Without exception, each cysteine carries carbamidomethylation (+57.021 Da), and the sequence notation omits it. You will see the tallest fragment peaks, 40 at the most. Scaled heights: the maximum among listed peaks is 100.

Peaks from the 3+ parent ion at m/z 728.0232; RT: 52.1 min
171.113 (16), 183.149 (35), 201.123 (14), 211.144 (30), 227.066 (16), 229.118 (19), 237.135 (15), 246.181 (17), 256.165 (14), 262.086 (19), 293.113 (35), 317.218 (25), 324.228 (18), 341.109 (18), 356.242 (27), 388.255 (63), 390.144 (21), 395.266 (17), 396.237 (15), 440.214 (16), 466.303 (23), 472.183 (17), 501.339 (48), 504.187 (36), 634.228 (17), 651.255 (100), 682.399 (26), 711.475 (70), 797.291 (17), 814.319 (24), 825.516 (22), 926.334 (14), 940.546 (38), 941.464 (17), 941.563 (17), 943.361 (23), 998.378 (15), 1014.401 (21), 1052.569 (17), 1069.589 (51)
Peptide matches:
1) M(ox)NQNFYEAVEDNPIIAAVK - confident, 99%
Molecular formula: C96H148N24O32S; Monoisotopic mass: 2181.0412 Da; Share of listed intensity explained: 85%; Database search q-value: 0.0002; Taxon: Roseburia intestinalis; Measured neutral mass: 2181.048 Da; Order not fixed by the main ion series: M1-N2, P13-I14, V18-K19
Interpreted peaks:
171.113 16 AV internal
183.149 35 PI-CO internal
201.123 14 VE-CO internal
211.144 30 PI internal
227.066 16 n/a
229.118 19 VE internal
237.135 15 n/a
246.181 17 y2
256.165 14 IAA internal
262.086 19 b2
293.113 35 YE internal
317.218 25 y3
324.228 18 PII internal
341.109 18 n/a
356.242 27 y7²⁺
388.255 63 y4
390.144 21 b3
395.266 17 PIIA internal
396.237 15 n/a
440.214 16 DNPI internal
466.303 23 PIIAA internal
472.183 17 n/a
501.339 48 y5
504.187 36 b4
634.228 17 b5-NH3
651.255 100 b5
682.399 26 n/a
711.475 70 y7
797.291 17 b6-NH3
814.319 24 b6
825.516 22 y8
926.334 14 b7-NH3
940.546 38 y9
941.464 17 n/a
941.563 17 n/a
943.361 23 b7
998.378 15 n/a
1014.401 21 b8
1052.569 17 y10-NH3
1069.589 51 y10

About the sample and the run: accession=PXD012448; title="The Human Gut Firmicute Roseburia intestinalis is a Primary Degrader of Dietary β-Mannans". Sampled organism(s): Roseburia intestinalis L1-82. Conditions of this sample: strain: L1-82; genome: PRJNA30005; medium: YCFA with 0.5% acetylated galactoglucomannan; time: mid-exponential phase. Enzymatic digestion was performed using trypsin. Acquisition details: instrument Q Exactive, fragmentation HCD.